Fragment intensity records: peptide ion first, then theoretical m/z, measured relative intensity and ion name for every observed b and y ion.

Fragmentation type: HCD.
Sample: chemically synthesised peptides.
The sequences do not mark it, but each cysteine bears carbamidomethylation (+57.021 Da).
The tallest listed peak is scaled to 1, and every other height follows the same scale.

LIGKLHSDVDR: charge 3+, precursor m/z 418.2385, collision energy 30
175.119 = 0.206 y1
227.175 = 0.068 b2
364.670 = 0.075 y6++
389.214 = 0.076 y3
421.212 = 0.141 y7++
485.259 = 0.075 y8++
504.241 = 0.063 y4
513.770 = 1.000 y9++
570.312 = 0.459 y10++
591.273 = 0.189 y5
728.332 = 0.143 y6
841.416 = 0.091 y7

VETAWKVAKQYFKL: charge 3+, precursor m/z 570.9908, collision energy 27
132.102 = 0.051 y1
229.118 = 0.381 b2
260.197 = 0.064 y2
330.166 = 0.042 b3
349.697 = 0.007 y5++
401.203 = 0.012 b4
407.265 = 0.026 y3
413.745 = 0.010 y6++
443.245 = 0.005 b8++
449.263 = 0.015 y7++
498.797 = 0.013 y8++
507.293 = 0.003 b9++
562.845 = 0.041 y9++
571.322 = 0.850 b10++
587.282 = 0.006 b5
652.854 = 0.005 b11++
655.885 = 0.129 y10++
691.403 = 0.134 y11++
698.387 = 0.034 y5
715.377 = 0.009 b6
726.388 = 0.010 b12++
741.927 = 1.000 y12++
790.435 = 0.045 b13++
806.448 = 0.345 y13++
814.446 = 0.012 b7
826.482 = 0.019 y6
885.483 = 0.010 b8
897.519 = 0.048 y7
996.588 = 0.037 y8
1013.578 = 0.007 b9
1124.683 = 0.015 y9

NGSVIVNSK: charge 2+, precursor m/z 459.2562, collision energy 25
147.113 = 0.045 y1
234.145 = 0.032 y2
280.674 = 0.015 y5++
330.208 = 0.030 y6++
348.188 = 0.144 y3
373.724 = 0.058 y7++
447.256 = 0.469 y4
560.340 = 1.000 y5
659.409 = 0.315 y6
746.441 = 0.149 y7
803.462 = 0.052 y8

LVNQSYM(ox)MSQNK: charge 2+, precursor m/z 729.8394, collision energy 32
147.113 = 0.184 y1
213.160 = 0.581 b2
261.156 = 0.417 y2
327.203 = 0.240 b3
389.214 = 0.115 y3
455.261 = 0.096 b4
476.246 = 0.535 y4
607.287 = 0.436 y5
623.763 = 0.104 y10++
754.322 = 0.440 y6
917.386 = 0.496 y7
1004.418 = 1.000 y8
1132.476 = 0.182 y9
1246.519 = 0.484 y10

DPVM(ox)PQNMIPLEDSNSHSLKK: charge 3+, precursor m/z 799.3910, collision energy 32
147.113 = 0.132 y1
213.087 = 0.083 b2
275.208 = 0.050 y2
312.155 = 0.323 b3
450.749 = 0.036 y8++
459.191 = 0.249 b4
475.324 = 0.065 y4
612.383 = 0.045 y5
677.852 = 0.334 y12++
684.302 = 0.068 b6
699.415 = 0.058 y6
798.345 = 0.380 b7
813.458 = 0.048 y7
856.935 = 0.041 y15++
900.490 = 0.134 y8
929.386 = 0.237 b8
969.491 = 0.099 y17++
1015.517 = 0.153 y9
1042.470 = 0.087 b9
1144.559 = 0.178 y10
1257.643 = 0.107 y11
1354.696 = 1.000 y12
1467.780 = 0.042 y13

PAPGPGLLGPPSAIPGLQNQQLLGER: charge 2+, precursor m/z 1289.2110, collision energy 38
169.097 = 0.158 b2
175.119 = 0.226 y1
266.150 = 0.024 b3
304.162 = 0.021 y2
323.171 = 0.086 b4
361.183 = 0.116 y3
474.267 = 0.090 y4
587.351 = 0.077 y5
590.330 = 0.081 b7
703.414 = 0.041 b8
715.410 = 0.069 y6
760.435 = 0.059 b9
843.468 = 0.078 y7
909.497 = 0.113 y17++
957.511 = 0.085 y8
1085.570 = 0.066 y9
1112.610 = 0.025 b13
1198.654 = 0.038 y10
1205.166 = 0.042 y24++
1255.675 = 0.086 y11
1352.728 = 1.000 y12
1465.812 = 0.121 y13
1536.849 = 0.069 y14
1623.881 = 0.062 y15
1720.934 = 0.150 y16
1817.987 = 0.267 y17
1875.008 = 0.277 y18
1988.092 = 0.063 y19

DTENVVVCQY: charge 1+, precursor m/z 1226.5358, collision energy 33
182.081 = 0.024 y1
217.082 = 0.098 b2
310.140 = 0.145 y2
346.124 = 0.117 b3
460.167 = 0.514 b4
470.170 = 0.221 y3
559.236 = 1.000 b5
569.239 = 0.025 y4
658.304 = 0.311 b6
668.307 = 0.022 y5
757.373 = 0.067 b7
917.403 = 0.017 b8

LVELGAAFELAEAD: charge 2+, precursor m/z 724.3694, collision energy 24
134.045 = 0.516 y1
205.082 = 1.000 y2
213.160 = 0.409 b2
334.124 = 0.242 y3
342.202 = 0.279 b3
405.162 = 0.205 y4
518.246 = 0.258 y5
583.345 = 0.364 b6
654.382 = 0.344 b7
801.451 = 0.335 b8
930.493 = 0.374 b9
1043.577 = 0.404 b10
1114.614 = 0.280 b11

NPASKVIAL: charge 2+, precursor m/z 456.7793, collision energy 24
132.102 = 0.413 y1
203.139 = 0.515 y2
212.103 = 0.220 b2
283.140 = 0.088 b3
299.171 = 0.003 b6++
316.223 = 0.046 y3
351.231 = 0.011 y7++
355.713 = 0.039 b7++
370.172 = 0.036 b4
391.232 = 0.152 b8++
399.758 = 1.000 y8++
415.292 = 0.014 y4
498.267 = 0.027 b5
543.386 = 0.062 y5
597.336 = 0.104 b6
630.419 = 0.285 y6
701.456 = 0.233 y7
710.420 = 0.218 b7
781.457 = 0.160 b8
798.508 = 0.027 y8

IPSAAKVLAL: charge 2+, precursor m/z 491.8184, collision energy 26
132.102 = 0.045 y1
203.139 = 0.047 y2
211.144 = 0.069 b2
298.176 = 0.009 b3
316.223 = 0.006 y3
334.211 = 0.007 b7++
369.213 = 0.010 b4
386.750 = 0.008 y8++
390.753 = 0.010 b8++
426.271 = 0.051 b9++
435.276 = 1.000 y9++
440.250 = 0.007 b5
543.386 = 0.012 y5
614.424 = 0.037 y6
667.414 = 0.030 b7
685.461 = 0.043 y7
772.493 = 0.181 y8
780.498 = 0.030 b8
851.535 = 0.022 b9
869.545 = 0.094 y9

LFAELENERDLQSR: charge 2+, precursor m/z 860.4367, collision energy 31
175.119 = 0.338 y1
261.160 = 0.375 b2
262.151 = 0.123 y2
332.197 = 0.192 b3
390.210 = 0.098 y3
461.239 = 0.191 b4
503.294 = 1.000 y4
509.257 = 0.472 y8++
573.779 = 0.038 y9++
574.324 = 0.023 b5
618.321 = 0.163 y5
630.321 = 0.651 y10++
694.842 = 0.033 y11++
703.366 = 0.027 b6
729.865 = 0.025 b12++
730.360 = 0.181 y12++
774.422 = 0.092 y6
803.895 = 0.087 y13++
1102.553 = 0.040 b9
1146.550 = 0.027 y9
1217.580 = 0.688 b10
1330.664 = 0.081 b11
1458.722 = 0.084 b12
1545.754 = 0.071 b13

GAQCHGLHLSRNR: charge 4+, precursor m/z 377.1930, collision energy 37
129.066 = 0.583 b2
175.119 = 1.000 y1
289.162 = 0.062 y2
323.193 = 0.146 y5++
363.872 = 0.306 y9+++
391.723 = 0.247 y6++
476.775 = 0.662 y8++
532.295 = 0.076 y4
545.305 = 0.212 y9++